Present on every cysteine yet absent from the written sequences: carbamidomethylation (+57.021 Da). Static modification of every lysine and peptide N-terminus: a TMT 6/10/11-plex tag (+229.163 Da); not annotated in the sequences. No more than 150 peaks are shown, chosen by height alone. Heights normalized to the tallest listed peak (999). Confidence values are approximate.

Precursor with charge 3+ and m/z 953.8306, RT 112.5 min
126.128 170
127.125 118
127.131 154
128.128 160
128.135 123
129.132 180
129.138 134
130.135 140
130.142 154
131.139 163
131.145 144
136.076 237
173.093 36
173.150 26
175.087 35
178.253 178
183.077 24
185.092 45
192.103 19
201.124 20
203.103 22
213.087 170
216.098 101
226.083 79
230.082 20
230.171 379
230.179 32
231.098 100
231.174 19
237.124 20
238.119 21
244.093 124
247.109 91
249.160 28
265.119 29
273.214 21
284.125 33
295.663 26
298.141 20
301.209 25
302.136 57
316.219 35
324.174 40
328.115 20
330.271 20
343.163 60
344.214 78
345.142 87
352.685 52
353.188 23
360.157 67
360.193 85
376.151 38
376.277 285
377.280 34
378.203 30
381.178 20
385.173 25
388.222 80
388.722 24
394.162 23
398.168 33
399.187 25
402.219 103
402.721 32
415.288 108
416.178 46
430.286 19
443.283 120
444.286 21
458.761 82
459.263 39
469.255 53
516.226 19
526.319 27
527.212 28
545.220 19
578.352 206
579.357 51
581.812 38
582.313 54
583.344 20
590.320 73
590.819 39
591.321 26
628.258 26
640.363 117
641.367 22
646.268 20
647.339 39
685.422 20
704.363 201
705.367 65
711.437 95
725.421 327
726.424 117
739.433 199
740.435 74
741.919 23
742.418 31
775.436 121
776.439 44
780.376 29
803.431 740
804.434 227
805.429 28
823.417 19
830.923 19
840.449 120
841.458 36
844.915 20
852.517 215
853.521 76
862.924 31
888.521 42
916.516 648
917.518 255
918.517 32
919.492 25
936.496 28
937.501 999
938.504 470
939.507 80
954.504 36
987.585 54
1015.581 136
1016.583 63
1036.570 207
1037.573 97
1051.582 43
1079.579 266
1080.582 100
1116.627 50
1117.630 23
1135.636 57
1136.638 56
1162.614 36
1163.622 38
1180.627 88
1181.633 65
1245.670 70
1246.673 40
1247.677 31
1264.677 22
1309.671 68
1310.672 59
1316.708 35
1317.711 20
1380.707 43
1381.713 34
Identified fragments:
m/z 376.277: y1
m/z 578.352: y2
m/z 725.421: y3
m/z 840.449: y4
m/z 937.501: y5
m/z 469.255: y5(2+)
m/z 1036.570: y6
m/z 1135.636: y7
m/z 1264.677: y8
m/z 344.214: b1
m/z 443.283: b2
m/z 590.320: b3
m/z 647.339: b4
m/z 704.363: b5
m/z 803.431: b6
m/z 916.516: b7
m/z 1079.579: b8
m/z 1180.627: b9
m/z 1309.671: b10
m/z 1380.707: b11
m/z 823.417: y4-NH3
m/z 919.492: y5-H2O
m/z 526.319: b3-CH4SO
m/z 583.344: b4-CH4SO
m/z 640.363: b5-CH4SO
m/z 739.433: b6-CH4SO
m/z 852.517: b7-CH4SO
m/z 1015.581: b8-CH4SO
m/z 1116.627: b9-CH4SO
m/z 1162.614: b9-H2O
m/z 1245.670: b10-CH4SO
m/z 1316.708: b11-CH4SO
m/z 316.219: a1
m/z 415.288: a2
m/z 775.436: a6
m/z 888.521: a7
m/z 1051.582: a8
m/z 173.093: AT internal
m/z 185.092: PD-CO internal
m/z 203.103: TE-CO internal
m/z 213.087: PD internal
m/z 216.098: TN internal
m/z 226.083: NE-H2O internal
m/z 231.098: TE internal
m/z 237.124: YT-CO internal
m/z 244.093: NE internal
m/z 247.109: YT-H2O internal
m/z 265.119: YT internal
m/z 284.125: TEA-H2O internal
m/z 302.136: TEA internal
m/z 343.163: NEV internal
m/z 345.142: TNE internal
m/z 360.157: PDF internal
m/z 360.193: LYT-H2O internal
m/z 376.151: YTE-H2O internal
m/z 378.203: LYT internal
m/z 394.162: YTE internal
m/z 416.178: EATN internal
m/z 136.076: imm. Y
m/z 230.171: cleaved tag
m/z 126.128: reporter ion
m/z 127.125: reporter ion
m/z 127.131: reporter ion
m/z 128.128: reporter ion
m/z 128.135: reporter ion
m/z 129.132: reporter ion
m/z 129.138: reporter ion
m/z 130.135: reporter ion
m/z 130.142: reporter ion
m/z 131.139: reporter ion
m/z 131.145: reporter ion
m/z 231.174: cleaved tag+i
m/z 377.280: y1+i
m/z 444.286: b2+i
m/z 579.357: y2+i
m/z 591.321: b3+i
m/z 641.367: b5-CH4SO+i
m/z 705.367: b5+i
m/z 726.424: y3+i
m/z 740.435: b6-CH4SO+i
m/z 776.439: a6+i
m/z 804.434: b6+i
m/z 841.458: y4+i
m/z 853.521: b7-CH4SO+i
m/z 917.518: b7+i
m/z 918.517: b7+2i
m/z 938.504: y5+i
m/z 939.507: y5+2i
m/z 1016.583: b8-CH4SO+i
m/z 1037.573: y6+i
m/z 1080.582: b8+i
m/z 1117.630: b9-CH4SO+i
m/z 1136.638: y7+i
m/z 1163.622: b9-H2O+i
m/z 1181.633: b9+i
m/z 1246.673: b10-CH4SO+i
m/z 1247.677: b10-CH4SO+2i
m/z 1310.672: b10+i
m/z 1317.711: b11-CH4SO+i
m/z 1381.713: b11+i
Best hit: NVM[+15.9949]GGVLYTEATNEVVPDFW[+15.9949]K (90%)
PTMs: oxidation on M3 and oxidation on W20 | Elemental formula: C124[13C]8H201N27[15N]2O39S | Precursor mass error: +4.7 ppm | Share of listed intensity explained: 87% | Cleavages seen: 19 of 20 | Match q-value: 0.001 | Protein: Electron-transferring-flavoprotein dehydrogenase (Dhaf_2774, B8FX79) | Residues: 42-62 | Protein's organism: Desulfitobacterium hafniense | Order not shown by the fragments: T12-N13

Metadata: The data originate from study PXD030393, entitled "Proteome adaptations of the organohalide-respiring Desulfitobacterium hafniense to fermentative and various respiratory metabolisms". The material is from Desulfitobacterium hafniense DCB-2. Experimental condition: strain: DCB-2; material: cells; extract: OFF-Gel peptide fraction; fraction: 01. Proteins were digested with trypsin. Fragment spectra were generated by HCD and measured on Orbitrap Fusion Lumos.